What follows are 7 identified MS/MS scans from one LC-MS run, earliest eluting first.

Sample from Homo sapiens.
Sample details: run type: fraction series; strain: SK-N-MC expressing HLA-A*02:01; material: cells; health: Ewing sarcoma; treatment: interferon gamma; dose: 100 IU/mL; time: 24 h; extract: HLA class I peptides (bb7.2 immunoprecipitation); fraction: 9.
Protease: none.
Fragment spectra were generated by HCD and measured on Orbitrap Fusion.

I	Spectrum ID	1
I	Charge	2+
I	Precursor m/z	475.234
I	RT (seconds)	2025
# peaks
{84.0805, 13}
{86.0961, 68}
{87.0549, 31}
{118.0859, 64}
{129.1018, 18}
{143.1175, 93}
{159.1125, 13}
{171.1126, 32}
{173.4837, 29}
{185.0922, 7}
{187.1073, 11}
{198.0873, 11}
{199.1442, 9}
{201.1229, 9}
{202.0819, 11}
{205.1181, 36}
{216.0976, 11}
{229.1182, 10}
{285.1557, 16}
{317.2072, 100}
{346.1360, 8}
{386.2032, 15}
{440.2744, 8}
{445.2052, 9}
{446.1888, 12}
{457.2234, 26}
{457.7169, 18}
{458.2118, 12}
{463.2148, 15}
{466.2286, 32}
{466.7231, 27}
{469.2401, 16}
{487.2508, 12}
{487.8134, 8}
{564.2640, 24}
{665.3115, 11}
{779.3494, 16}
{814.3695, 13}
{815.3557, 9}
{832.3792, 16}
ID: GLNTTGSNSV (almost certain, 99%)
Intensity explained: 69%
Protein: Forkhead box protein J3 (FOXJ3, Q9UPW0)
Matched peaks:
86.0961  imm. L/I
87.0549  imm. N
118.0859  y1
143.1175  a2
171.1126  b2
187.1073  y2-H2O
198.0873  int. NT-H2O
202.0819  int. SN
205.1181  y2
216.0976  int. NT
285.1557  b3
346.1360  int. GSNS
386.2032  b4
445.2052  y5-H2O
446.1888  y5-NH3
463.2148  y5
466.2286  precursor-H2O²⁺
466.7231  precursor-NH3²⁺
469.2401  b5-H2O
487.2508  b5
564.2640  y6
665.3115  y7
779.3494  y8
814.3695  b9-H2O
815.3557  b9-NH3
832.3792  b9

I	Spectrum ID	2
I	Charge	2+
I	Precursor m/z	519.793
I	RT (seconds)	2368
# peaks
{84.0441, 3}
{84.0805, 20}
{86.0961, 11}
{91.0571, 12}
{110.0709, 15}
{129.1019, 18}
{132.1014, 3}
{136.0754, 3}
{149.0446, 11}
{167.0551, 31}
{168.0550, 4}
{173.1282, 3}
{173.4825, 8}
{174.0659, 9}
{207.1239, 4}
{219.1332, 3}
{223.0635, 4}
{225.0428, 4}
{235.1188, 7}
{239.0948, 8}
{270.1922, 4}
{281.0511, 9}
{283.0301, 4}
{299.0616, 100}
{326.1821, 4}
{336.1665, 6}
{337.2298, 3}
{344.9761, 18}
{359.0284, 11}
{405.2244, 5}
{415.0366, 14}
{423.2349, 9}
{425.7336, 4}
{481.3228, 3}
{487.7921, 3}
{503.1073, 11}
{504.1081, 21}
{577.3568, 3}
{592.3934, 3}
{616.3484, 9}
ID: KQM[+15.9949]LVPHGL (highly likely, 90%)
Intensity explained: 20%
Protein: Serine/threonine-protein phosphatase 1 regulatory subunit 10 (PPP1R10, Q96QC0)
Matched peaks:
84.0441  imm. Q-NH3
84.0805  imm. K-NH3
86.0961  imm. L/I
110.0709  imm. H
132.1014  y1
326.1821  y3
405.2244  y4-H2O
423.2349  y4
425.7336  b7²⁺
487.7921  precursor-CH4SO²⁺
616.3484  b5

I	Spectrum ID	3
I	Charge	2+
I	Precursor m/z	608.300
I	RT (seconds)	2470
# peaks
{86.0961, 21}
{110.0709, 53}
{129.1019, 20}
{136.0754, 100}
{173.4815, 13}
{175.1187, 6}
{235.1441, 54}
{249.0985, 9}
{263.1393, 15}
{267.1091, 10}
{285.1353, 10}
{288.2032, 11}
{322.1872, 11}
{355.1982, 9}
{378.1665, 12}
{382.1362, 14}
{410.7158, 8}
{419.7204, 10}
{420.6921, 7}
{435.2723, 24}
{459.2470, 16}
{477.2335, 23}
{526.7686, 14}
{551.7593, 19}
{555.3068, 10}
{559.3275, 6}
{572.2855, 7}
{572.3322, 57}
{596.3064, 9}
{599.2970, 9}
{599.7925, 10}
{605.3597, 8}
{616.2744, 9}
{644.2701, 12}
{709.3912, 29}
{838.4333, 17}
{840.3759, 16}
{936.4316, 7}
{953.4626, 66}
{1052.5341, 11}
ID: YVDEHHFRL (almost certain, 99%)
Intensity explained: 82%
Protein: tRNA pseudouridine synthase Pus10 (PUS10, Q3MIT2)
Matched peaks:
86.0961  imm. L/I
110.0709  imm. H
136.0754  imm. Y
235.1441  a2
249.0985  int. EH-H2O
263.1393  b2
267.1091  int. EH
285.1353  int. HF
288.2032  y2
355.1982  y5²⁺
378.1665  b3
382.1362  int. DEH
410.7158  y6-H2O²⁺
419.7204  y6²⁺
435.2723  y3
477.2335  y7²⁺
526.7686  y8²⁺
555.3068  y4-NH3
572.3322  y4
599.2970  precursor-H2O²⁺
599.7925  precursor-NH3²⁺
616.2744  a5
644.2701  b5
709.3912  y5
838.4333  y6
936.4316  y7-NH3
953.4626  y7
1052.5341  y8

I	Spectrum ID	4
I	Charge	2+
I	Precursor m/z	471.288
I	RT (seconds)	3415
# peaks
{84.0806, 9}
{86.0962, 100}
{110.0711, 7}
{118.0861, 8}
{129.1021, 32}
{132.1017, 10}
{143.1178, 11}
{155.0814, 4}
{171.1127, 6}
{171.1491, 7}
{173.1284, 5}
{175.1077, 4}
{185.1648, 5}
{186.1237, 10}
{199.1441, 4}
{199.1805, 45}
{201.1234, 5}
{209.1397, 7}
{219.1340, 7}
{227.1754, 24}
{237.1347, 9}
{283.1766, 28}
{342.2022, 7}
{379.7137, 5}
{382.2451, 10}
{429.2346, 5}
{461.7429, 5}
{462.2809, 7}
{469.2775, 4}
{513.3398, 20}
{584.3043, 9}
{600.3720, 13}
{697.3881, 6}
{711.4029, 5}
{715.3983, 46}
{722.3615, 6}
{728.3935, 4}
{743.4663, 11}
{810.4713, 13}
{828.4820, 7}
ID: LLDSPGKVL (almost certain, 99%)
Intensity explained: 70%
Protein: Bifunctional phosphoribosylaminoimidazole carboxylase/phosphoribosylaminoimidazole succinocarboxamide synthetase (PAICS, P22234)
Matched peaks:
84.0806  imm. K-NH3
86.0962  imm. L/I
132.1017  y1
155.0814  int. PG
186.1237  int. GK
199.1805  a2
227.1754  b2
283.1766  int. PGK
342.2022  b3
382.2451  int. PGKV
429.2346  b4
462.2809  precursor-H2O²⁺
513.3398  y5
600.3720  y6
697.3881  y7-H2O
711.4029  b7
715.3983  y7
810.4713  b8
828.4820  y8

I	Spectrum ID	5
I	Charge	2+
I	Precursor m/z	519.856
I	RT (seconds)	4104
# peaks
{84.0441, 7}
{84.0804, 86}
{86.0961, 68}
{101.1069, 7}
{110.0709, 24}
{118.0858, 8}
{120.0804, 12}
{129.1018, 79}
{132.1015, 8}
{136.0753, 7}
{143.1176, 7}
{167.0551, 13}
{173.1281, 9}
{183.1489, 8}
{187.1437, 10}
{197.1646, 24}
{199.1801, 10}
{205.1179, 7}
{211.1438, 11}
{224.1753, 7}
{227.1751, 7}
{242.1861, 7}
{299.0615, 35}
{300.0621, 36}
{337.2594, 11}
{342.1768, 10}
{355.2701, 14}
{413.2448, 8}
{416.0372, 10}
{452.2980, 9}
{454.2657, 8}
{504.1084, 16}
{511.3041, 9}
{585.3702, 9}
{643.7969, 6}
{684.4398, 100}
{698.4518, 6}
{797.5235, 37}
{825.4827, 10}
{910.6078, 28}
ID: KLLPLLRSV (almost certain, 99%)
Intensity explained: 48%
Protein: Major facilitator superfamily domain-containing protein 3 (MFSD3, Q96ES6)
Matched peaks:
84.0804  imm. K-NH3
86.0961  imm. L/I
101.1069  a1
118.0858  y1
205.1179  y2
224.1753  b2-H2O
242.1861  b2
337.2594  b3-H2O
355.2701  b3
684.4398  y6
797.5235  y7
910.6078  y8

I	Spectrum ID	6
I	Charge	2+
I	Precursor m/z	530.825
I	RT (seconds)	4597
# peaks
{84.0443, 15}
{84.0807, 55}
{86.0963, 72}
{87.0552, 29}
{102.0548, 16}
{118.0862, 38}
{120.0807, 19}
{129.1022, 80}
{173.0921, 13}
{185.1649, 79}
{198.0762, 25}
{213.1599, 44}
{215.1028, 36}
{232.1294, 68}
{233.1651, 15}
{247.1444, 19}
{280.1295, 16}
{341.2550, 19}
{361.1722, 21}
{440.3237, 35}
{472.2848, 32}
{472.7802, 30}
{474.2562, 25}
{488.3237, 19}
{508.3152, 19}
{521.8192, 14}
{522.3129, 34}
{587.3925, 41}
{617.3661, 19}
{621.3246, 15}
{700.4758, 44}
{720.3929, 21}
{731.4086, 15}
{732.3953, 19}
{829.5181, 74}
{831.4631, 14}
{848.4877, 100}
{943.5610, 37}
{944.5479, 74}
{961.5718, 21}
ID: VLKVFLENV (almost certain, 99%)
Intensity explained: 84%
Protein: Histone H4 (H4C1, P62805)
Matched peaks:
84.0443  imm. E-H2O
84.0807  imm. K-NH3
86.0963  imm. L/I
87.0552  imm. N
102.0548  imm. E
118.0862  y1
120.0807  imm. F
185.1649  a2
213.1599  b2
215.1028  y2-NH3
232.1294  y2
247.1444  int. VF
341.2550  b3
361.1722  y3
440.3237  b4
472.2848  b8²⁺
472.7802  y8-NH3²⁺
474.2562  y4
488.3237  int. LKVF
521.8192  precursor-H2O²⁺
522.3129  precursor-NH3²⁺
587.3925  b5
621.3246  y5
700.4758  b6
720.3929  y6
829.5181  b7
831.4631  y7-NH3
848.4877  y7
943.5610  b8
944.5479  y8-NH3
961.5718  y8

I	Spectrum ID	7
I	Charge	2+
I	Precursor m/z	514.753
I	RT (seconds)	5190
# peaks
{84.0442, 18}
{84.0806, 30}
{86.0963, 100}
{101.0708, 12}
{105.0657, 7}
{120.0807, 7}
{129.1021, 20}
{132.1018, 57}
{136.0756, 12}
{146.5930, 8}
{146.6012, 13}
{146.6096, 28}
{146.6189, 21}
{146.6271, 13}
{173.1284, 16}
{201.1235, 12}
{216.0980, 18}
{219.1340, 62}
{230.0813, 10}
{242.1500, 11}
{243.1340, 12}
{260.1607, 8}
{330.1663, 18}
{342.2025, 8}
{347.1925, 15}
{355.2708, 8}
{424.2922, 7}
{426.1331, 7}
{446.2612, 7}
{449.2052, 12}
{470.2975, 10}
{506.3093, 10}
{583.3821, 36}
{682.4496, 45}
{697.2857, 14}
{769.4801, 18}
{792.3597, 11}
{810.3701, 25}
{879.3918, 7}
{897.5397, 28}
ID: YM[+15.9949]DASLISL (almost certain, 99%)
Intensity explained: 40%
Protein: Peroxisome proliferator-activated receptor gamma coactivator-related protein 1 (PPRC1, Q5VV67)
Matched peaks:
86.0963  imm. L/I
132.1018  y1
136.0756  imm. Y
201.1235  y2-H2O
219.1340  y2
426.1331  b3
697.2857  b6
792.3597  b7-H2O
810.3701  b7
879.3918  b8-H2O